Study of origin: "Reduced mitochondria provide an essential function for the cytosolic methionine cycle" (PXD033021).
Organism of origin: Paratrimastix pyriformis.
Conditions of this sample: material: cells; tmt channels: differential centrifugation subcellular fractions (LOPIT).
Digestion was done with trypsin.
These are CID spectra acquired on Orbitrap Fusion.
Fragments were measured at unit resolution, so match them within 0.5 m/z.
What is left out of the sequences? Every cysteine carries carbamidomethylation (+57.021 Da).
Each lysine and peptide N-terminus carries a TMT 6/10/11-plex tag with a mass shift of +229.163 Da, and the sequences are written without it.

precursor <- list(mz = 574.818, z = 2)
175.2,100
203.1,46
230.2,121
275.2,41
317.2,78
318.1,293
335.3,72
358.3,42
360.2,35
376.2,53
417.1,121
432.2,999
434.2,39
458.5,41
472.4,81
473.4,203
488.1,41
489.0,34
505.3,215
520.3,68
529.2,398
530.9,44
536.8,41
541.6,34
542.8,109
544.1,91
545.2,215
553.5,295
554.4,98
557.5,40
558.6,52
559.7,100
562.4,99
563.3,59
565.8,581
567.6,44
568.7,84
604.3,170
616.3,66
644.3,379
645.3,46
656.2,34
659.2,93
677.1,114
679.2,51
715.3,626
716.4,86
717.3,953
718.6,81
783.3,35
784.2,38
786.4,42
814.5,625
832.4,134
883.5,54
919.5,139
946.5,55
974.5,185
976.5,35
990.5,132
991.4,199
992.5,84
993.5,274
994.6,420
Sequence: SDLVAVCR
Match confidence: 99%
Competing matches: none in contention
PTMs: only the fixed ones
Explained intensity: 58%
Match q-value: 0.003
Protein: 60S ribosomal protein L7a (PAPYR_7921, Q3SAE0)
Position in protein: 216-223
Taxon: Paratrimastix pyriformis
Precursor neutral mass: 1147.621 Da
Cleavage: one end was not made by the enzyme
What each peak is: 175.2 = y1, 317.2 = b1, 318.1 = y2-NH3, 417.1 = y3-NH3, 432.2 = b2, 434.2 = y3, 488.1 = y4-NH3, 505.3 = y4, 545.2 = b3, 565.8 = precursor-H2O^2, 604.3 = y5, 644.3 = b4, 645.3 = b4 13C, 715.3 = b5, 716.4 = b5 13C, 717.3 = y6, 786.4 = a6, 814.5 = b6, 832.4 = y7, 946.5 = a7, 974.5 = b7